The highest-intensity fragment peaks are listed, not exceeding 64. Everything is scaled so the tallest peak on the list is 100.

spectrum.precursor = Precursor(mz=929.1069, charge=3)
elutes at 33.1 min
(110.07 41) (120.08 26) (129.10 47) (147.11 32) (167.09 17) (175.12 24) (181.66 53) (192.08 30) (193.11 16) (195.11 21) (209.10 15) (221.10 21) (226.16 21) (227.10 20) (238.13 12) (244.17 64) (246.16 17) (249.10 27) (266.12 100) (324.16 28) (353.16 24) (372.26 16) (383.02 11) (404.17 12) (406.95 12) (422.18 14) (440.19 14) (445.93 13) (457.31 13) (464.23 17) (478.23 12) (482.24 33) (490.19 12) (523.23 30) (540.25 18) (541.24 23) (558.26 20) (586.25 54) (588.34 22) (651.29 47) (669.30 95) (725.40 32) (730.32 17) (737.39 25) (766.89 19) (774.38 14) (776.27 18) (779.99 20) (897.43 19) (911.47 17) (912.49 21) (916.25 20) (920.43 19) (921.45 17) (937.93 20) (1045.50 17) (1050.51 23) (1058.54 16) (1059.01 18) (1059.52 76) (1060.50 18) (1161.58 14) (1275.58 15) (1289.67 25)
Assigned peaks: 147.11 [y1], 244.17 [y2], 372.26 [y3], 588.34 [y5], 725.40 [y6], 897.43 [y16^2], 1059.01 [y19^2], 266.12 [b2], 353.16 [b3], 440.19 [b4], 541.24 [b5], 669.30 [b6], 937.93 [b17^2], 129.10 [y1-H2O], 226.16 [y2-H2O], 1050.51 [y19-NH3^2], 422.18 [b4-H2O], 523.23 [b5-H2O], 651.29 [b6-H2O], 238.13 [a2], 195.11 [PP internal], 227.10 [PE internal], 324.16 [PPE internal], 482.24 [HTDK internal], 586.25 [PPEFD internal], 110.07 [immonium H], 120.08 [immonium F]
Peptide call: (cam)-AHSSTQPPEFDSGVETFSVHTDKPK (confidence 60%); else AH(cam)SSTQPPEFDSGVETFSVHTDKPK (confidence 15%)
Localization is not certain.

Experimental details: The origin of the sample is Mus musculus. The sample: material: keratinocytes; genotype: Cre-inducible TurboID-MAP3K1 transgenic. The enzyme used for digestion was trypsin. The fragmentation method was HCD, and the measurements were made on Orbitrap Eclipse.